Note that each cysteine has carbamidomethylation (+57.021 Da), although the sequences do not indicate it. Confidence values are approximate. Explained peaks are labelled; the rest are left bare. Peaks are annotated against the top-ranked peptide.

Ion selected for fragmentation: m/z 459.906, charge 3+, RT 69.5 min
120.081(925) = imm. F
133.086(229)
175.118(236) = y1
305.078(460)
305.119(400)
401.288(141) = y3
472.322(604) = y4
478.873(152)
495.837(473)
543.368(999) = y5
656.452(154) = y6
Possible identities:
- SGEDDAFIAALIR | very likely, 90%
Theoretical neutral mass: 1376.6936 Da
Matched intensity: 64%
Source protein: Uncharacterized protein (SMACR_03336, A0A8S8ZG01)
Position in protein: 1743-1755
Neutral mass: 1376.696 Da
Order not fixed by the main ion series: S1-F7

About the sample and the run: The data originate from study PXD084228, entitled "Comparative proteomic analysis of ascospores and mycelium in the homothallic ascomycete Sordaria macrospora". Source species: Sordaria macrospora. For digestion, trypsin was used. The peptide ions were fragmented by HCD; the mass spectrometer was Q Exactive HF.